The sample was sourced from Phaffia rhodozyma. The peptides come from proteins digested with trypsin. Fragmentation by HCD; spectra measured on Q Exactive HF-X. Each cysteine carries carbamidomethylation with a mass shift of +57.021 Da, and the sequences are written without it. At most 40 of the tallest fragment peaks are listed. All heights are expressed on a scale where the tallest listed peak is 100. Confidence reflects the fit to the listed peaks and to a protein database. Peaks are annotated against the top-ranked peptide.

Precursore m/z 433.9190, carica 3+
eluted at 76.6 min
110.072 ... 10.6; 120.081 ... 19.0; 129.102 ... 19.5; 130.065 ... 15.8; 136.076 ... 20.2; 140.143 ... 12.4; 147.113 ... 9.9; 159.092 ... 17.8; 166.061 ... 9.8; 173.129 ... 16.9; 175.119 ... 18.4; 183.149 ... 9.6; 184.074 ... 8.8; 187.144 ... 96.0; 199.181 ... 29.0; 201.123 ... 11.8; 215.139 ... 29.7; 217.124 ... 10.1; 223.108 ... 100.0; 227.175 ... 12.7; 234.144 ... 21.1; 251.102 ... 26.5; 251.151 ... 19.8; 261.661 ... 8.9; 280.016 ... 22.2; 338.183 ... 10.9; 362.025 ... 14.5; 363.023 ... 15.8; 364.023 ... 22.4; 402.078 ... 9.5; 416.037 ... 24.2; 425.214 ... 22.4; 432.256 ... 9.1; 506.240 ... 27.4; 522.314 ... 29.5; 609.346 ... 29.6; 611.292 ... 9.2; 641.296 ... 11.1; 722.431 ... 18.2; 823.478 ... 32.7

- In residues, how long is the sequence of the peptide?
  Length: 11 residues.

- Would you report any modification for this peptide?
  No modifications to list.

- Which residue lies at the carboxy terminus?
  Arginine, i.e. R.

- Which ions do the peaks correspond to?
  y1+ +R at 175.119, y4+ +PHL at 522.314, y4++ at 261.661, y5+ +S at 609.346, y6+ +L at 722.431, y7+ +T at 823.478, b2+ +SY at 251.102, a2+ at 223.108, immonium H at 110.072, immonium Y at 136.076

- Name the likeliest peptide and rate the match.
  SYILTLSPHLR
Match confidence: confident, 99%

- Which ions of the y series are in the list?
  y1, y4, y5, y6 and y7.

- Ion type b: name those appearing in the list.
  b2.

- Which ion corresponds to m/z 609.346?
  The m/z 609.346 peak is y5+, meaning the last 5 residues (SPHLR), charge 1+.